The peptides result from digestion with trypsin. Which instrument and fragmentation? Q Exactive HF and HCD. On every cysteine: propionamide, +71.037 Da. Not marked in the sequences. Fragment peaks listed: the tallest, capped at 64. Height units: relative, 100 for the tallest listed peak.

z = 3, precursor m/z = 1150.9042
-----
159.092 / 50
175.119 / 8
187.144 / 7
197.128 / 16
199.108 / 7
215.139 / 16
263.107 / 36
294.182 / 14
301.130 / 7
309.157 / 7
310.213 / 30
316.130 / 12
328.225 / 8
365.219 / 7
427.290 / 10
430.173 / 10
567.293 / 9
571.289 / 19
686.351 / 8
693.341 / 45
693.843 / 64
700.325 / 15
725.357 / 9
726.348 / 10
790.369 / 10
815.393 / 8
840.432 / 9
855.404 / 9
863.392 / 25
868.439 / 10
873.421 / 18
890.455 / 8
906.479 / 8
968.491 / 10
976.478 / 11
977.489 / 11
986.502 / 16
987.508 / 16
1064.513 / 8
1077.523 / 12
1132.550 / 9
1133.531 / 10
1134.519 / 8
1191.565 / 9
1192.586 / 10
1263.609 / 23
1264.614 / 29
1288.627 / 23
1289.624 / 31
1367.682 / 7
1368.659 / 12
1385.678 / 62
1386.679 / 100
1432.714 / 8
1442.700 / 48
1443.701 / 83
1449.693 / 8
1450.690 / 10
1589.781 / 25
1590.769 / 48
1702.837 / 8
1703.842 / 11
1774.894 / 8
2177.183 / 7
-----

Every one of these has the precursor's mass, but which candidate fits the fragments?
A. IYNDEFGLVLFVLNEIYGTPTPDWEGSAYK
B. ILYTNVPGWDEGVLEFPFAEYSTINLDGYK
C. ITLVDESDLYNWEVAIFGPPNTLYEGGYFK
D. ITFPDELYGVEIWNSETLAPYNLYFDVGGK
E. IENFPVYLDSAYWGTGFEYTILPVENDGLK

C, which is ITLVDESDLYNWEVAIFGPPNTLYEGGYFK. The b and y ion matches total 0 for A, 1 for B, 21 for C, 2 for D and 0 for E.

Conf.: firm
Peak assignments: {"imm. W": 159.09, "a2": 187.14, "b2-H2O": 197.13, "b2": 215.14, "y2": 294.18, "int NW": 301.13, "int PPN": 309.16, "b3-H2O": 310.21, "int WE": 316.13, "b3": 328.23, "b4": 427.29, "int NWE": 430.17, "y5": 571.29, "int PPNTLY": 686.35, "y12^2": 693.34, "y12^2 M+1": 693.84, "y6": 700.33, "b8-H2O": 855.40, "y7": 863.39, "b8": 873.42, "b9-H2O": 968.49, "y8": 976.48, "y8 M+1": 977.49, "b9": 986.50, "b9 M+1": 987.51, "y9": 1077.52, "y10": 1191.57, "b11": 1263.61, "b11 M+1": 1264.61, "y11": 1288.63, "y22^2": 1289.62, "y12-H2O": 1367.68, "y12-NH3": 1368.66, "y12": 1385.68, "y12 M+1": 1386.68, "y13": 1442.70, "y13 M+1": 1443.70, "b12": 1449.69, "b12 M+1": 1450.69, "y14": 1589.78, "y15": 1702.84, "y15 M+1": 1703.84}